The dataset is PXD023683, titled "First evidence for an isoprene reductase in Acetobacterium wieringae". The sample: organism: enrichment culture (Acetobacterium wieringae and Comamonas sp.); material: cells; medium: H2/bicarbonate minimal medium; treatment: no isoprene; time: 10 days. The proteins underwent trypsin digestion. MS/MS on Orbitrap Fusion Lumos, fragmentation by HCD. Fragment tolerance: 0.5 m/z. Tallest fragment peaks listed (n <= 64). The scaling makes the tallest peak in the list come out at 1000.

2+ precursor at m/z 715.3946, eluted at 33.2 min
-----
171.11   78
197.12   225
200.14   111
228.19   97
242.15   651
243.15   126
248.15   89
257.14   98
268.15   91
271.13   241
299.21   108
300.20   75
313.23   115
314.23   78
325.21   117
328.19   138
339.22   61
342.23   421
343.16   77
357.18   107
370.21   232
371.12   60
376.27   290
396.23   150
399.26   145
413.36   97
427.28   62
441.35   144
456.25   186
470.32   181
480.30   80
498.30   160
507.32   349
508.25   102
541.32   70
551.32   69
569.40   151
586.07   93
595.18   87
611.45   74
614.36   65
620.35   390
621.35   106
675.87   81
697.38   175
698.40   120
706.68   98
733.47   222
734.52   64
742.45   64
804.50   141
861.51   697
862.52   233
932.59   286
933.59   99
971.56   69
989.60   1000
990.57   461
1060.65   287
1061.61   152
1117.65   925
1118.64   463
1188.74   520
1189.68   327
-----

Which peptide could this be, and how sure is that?
AAVAGAGAGAIIMGATK, probability 99%

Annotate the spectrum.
{"248.15": "y2", "376.27": "y4", "507.32": "y5", "620.35": "y6", "733.47": "y7", "804.50": "y8", "861.51": "y9", "932.59": "y10", "989.60": "y11", "1060.65": "y12", "1117.65": "y13", "1188.74": "y14", "242.15": "b3", "313.23": "b4", "370.21": "b5", "441.35": "b6", "498.30": "b7", "569.40": "b8", "697.38": "b10", "971.56": "y11-H2O", "480.30": "b7-H2O", "551.32": "b8-H2O", "342.23": "a5", "413.36": "a6", "470.32": "a7", "541.32": "a8", "706.68": "parent-H2O++", "371.12": "b5 isotope", "508.25": "y5 isotope", "621.35": "y6 isotope", "734.52": "y7 isotope", "862.52": "y9 isotope", "933.59": "y10 isotope", "990.57": "y11 isotope", "1061.61": "y12 isotope", "1118.64": "y13 isotope", "1189.68": "y14 isotope"}

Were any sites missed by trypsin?
Zero.

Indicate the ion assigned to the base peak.
m/z 989.60, ion y11, the last 11 residues (GAGAIIMGATK), charge 1+.

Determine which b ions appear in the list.
b3, b4, b5, b6, b7, b8 and b10.